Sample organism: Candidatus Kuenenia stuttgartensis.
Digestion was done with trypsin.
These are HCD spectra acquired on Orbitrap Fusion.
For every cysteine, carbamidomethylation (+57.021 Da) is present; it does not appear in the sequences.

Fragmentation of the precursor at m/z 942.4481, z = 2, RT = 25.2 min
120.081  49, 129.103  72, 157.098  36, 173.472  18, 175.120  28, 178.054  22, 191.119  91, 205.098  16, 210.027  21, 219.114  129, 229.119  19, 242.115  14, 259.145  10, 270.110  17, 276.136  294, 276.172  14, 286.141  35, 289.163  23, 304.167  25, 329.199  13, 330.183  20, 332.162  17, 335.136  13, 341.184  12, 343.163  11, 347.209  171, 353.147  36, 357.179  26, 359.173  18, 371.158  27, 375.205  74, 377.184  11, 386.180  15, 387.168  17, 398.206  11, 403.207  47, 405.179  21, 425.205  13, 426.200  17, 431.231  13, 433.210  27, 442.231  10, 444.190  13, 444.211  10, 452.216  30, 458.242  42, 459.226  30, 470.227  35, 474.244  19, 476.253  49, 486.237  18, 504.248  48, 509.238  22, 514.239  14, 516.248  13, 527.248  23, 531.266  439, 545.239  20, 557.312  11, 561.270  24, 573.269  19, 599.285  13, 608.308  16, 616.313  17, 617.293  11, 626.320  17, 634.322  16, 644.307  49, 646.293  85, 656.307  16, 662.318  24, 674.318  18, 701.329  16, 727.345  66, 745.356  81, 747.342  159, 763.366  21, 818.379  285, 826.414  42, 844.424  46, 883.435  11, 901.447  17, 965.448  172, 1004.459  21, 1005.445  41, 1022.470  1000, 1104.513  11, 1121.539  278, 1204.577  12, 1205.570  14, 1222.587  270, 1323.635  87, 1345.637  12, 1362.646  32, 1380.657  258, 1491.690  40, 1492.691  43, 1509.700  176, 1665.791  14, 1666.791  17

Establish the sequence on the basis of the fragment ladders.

The precursor's neutral mass is 1882.882 Da, given m/z 942.4481 and charge 2+.

Series: y; read from: C-terminus; start: water plus a proton (19.018):
y1 175.120: +156.102 = R
y2 289.163: +114.043 = N
y3 403.207: +114.044 = N
y4 474.244: +71.037 = A
y5 531.266: +57.022 = G
y6 646.293: +115.027 = D
y7 747.342: +101.049 = T
y8 818.379: +71.037 = A
y9 965.448: +147.069 = F
y10 1022.470: +57.022 = G
y11 1121.539: +99.069 = V
y12 1222.587: +101.048 = T
y13 1323.635: +101.048 = T
y14 1380.657: +57.022 = G
y15 1509.700: +129.043 = E
y 1665.791: +156.091 = maybe R, or G + V; order not shown
Delta (MH+ - last y): 218.10 = maybe A + F; order not shown

b ladder as read from the N-terminus, with a proton (1.007) as the base:
b2 219.114: +218.107 = maybe A + F; order not shown
b3 276.136: +57.022 = G
b4 375.205: +99.069 = V
b5 504.248: +129.043 = E
b6 561.270: +57.022 = G
b7 662.318: +101.048 = T
b8 763.366: +101.048 = T

Combined: {218.107}GVEGTTVGFATDGANNR. These steps give only the mass of each gap.

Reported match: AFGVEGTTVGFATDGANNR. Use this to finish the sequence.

The gap of 218.107 is AF, calculated 218.106.
Calculated mass 1882.881 Da; observed 1882.882 Da.

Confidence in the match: 99%
Ions assigned: 120.081 immonium F; 129.103 GV-CO internal; 157.098 GV internal; 175.120 y1; 191.119 a2; 205.098 FG internal; 219.114 b2; 229.119 VE internal; 276.136 b3; 286.141 GVE internal; 289.163 y2; 304.167 FGV internal; 343.163 GVEG internal; 347.209 a4; 375.205 b4; 377.184 GFAT internal; 386.180 y3-NH3; 403.207 y3; 433.210 FGVE internal; 474.244 y4; 476.253 a5; 486.237 b5-H2O; 504.248 b5; 514.239 y5-NH3; 531.266 y5; 561.270 b6; 634.322 a7; 644.307 b7-H2O; 646.293 y6; 662.318 b7; 745.356 b8-H2O; 747.342 y7; 763.366 b8; 818.379 y8; 844.424 b9-H2O; 901.447 b10-H2O; 965.448 y9; 1004.459 y10-H2O; 1005.445 y10-NH3; 1022.470 y10; 1104.513 y11-NH3; 1121.539 y11; 1204.577 y12-H2O; 1205.570 y12-NH3; 1222.587 y12; 1323.635 y13; 1362.646 y14-H2O; 1380.657 y14; 1491.690 y15-H2O; 1492.691 y15-H2O 13C; 1509.700 y15; 1665.791 y17; 1666.791 y17 13C